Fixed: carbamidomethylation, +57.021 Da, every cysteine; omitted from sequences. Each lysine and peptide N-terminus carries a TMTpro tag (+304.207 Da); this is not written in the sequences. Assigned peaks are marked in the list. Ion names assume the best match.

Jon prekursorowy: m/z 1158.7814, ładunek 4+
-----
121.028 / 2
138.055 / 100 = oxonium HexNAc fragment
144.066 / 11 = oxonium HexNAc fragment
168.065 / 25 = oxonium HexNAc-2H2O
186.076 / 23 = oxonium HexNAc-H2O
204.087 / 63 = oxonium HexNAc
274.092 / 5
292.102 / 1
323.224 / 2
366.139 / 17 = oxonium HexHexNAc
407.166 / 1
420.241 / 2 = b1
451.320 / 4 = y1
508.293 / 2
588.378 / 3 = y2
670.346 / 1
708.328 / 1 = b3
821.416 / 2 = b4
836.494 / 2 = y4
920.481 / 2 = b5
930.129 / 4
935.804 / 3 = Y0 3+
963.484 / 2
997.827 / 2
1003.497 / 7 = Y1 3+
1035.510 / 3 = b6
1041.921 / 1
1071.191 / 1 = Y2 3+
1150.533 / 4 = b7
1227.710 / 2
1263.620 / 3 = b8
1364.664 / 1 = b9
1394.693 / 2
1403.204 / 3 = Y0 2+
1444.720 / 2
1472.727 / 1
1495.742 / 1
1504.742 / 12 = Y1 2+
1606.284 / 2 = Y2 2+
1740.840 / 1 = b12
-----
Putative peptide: DQCIVDDITYNVNDTFHK plus an N-glycan near 1826 Da; its composition is open, taking the precursor as the M+1 isotope peak
P(correct): 90%
Neutral mass: 4631.096 Da

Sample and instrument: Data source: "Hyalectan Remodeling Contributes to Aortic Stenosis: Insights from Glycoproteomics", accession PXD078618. Sample from Homo sapiens. Guanidine HCl extracts of valve leaflets; reduction, alkylation, trypsin/LysC digestion, C18 cleanup, TMTpro 16plex labelling, HILIC-Z glycopeptide enrichment into 16 fractions; nanoLC C18 on Orbitrap Ascend with HCD-alt-EThcD. Sample details: material: aortic valve leaflet; extract: guanidine HCl extract, glycopeptide enriched (HILIC-Z); multiplexed groups: control valve, noncalcified and calcified regions of diseased valve, pooled reference. The proteins underwent trypsin digestion. Which instrument and fragmentation? Orbitrap Ascend and HCD.